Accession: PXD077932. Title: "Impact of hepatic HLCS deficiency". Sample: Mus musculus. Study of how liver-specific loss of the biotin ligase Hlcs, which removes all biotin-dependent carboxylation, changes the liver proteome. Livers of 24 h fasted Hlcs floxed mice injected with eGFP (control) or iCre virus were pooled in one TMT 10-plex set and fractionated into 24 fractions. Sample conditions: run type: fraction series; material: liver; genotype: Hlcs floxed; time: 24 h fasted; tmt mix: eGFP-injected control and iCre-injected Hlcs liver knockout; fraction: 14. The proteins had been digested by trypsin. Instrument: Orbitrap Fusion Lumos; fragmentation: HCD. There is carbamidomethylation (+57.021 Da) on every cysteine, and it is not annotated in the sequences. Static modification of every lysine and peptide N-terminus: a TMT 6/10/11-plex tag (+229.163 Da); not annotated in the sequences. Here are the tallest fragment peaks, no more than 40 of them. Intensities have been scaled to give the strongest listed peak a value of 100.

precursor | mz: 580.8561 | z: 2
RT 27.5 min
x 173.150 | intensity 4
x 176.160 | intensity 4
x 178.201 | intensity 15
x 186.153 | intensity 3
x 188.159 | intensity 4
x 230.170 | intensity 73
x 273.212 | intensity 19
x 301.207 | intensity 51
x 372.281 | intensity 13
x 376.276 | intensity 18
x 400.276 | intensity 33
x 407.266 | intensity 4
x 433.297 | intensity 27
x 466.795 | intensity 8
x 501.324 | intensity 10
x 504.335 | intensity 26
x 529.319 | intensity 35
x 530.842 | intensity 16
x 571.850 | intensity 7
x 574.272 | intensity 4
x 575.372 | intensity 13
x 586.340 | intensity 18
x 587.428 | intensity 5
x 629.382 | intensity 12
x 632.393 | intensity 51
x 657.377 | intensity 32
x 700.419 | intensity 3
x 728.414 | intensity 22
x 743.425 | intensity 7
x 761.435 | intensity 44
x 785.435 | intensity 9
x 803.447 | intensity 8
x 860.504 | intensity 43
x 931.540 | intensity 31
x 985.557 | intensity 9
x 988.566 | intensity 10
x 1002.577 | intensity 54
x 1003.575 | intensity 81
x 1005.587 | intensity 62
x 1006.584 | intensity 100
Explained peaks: 376.276 -> y1; 433.297 -> y2; 504.335 -> y3; 575.372 -> y4; 632.393 -> y5; 761.435 -> y6; 860.504 -> y7; 301.207 -> b1; 400.276 -> b2; 529.319 -> b3; 586.340 -> b4; 657.377 -> b5; 728.414 -> b6; 785.435 -> b7; 743.425 -> y6-H2O; 273.212 -> a1; 372.281 -> a2; 501.324 -> a3; 629.382 -> a5; 700.419 -> a6; 571.850 -> precursor-H2O^2; 230.170 -> intact tag
Peptide: AVEGAAGK
Conf.: 99%
Other candidates: none
Mods: only the fixed ones | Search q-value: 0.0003 | Protein: Peptidyl-prolyl cis-trans isomerase FKBP5 (Fkbp5, Q64378) | Position in protein: 433-440 | Taxon: Mus musculus | Neutral mass: 1159.698 Da